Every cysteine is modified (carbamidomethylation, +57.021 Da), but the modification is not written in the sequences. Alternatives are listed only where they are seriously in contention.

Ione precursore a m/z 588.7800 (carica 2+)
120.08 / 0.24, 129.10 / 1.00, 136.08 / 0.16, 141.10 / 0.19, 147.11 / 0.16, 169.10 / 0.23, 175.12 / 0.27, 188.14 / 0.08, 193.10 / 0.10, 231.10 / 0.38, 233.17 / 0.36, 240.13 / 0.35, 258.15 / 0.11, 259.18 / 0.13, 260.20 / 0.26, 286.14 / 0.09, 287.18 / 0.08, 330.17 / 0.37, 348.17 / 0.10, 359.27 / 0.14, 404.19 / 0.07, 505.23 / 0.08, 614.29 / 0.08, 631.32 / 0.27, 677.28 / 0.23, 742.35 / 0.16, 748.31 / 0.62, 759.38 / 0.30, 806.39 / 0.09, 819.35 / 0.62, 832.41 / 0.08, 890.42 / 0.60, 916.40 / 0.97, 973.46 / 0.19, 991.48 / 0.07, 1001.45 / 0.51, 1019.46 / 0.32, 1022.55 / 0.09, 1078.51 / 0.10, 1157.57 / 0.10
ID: FLPAAGDENS[+27.9949]K
Certainty: strong
PTMs: formylation on S10 | Molecular formula: C51H77N13O19 | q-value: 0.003 | Protein match: 28S rRNA (cytosine-C(5))-methyltransferase (Nop2, Q922K7) | Location: 32-42 | Taxon: Mus musculus | Precursor neutral mass: 1175.545 Da | Order not shown by the fragments: F1-L2, G6-D7, E8-S10
Fragment annotation: imm F 120.08, y1-H2O 129.10, y1 147.11, a2 233.17, int PAA 240.13, y4 505.23, y6 677.28, y7 748.31, y8 819.35, y9 916.40

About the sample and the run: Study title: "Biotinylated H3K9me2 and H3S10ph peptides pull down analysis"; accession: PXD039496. Taxonomy: Mus musculus. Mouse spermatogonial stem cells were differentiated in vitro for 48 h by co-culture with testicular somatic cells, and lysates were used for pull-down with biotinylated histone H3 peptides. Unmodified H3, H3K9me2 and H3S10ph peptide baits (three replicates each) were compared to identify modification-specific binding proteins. Enzymatic digestion was performed using trypsin. Tandem mass spectra were obtained on Orbitrap Fusion Lumos. These are deconvoluted peaks, so an ion of higher charge, the precursor included, can appear at its 1+ m/z.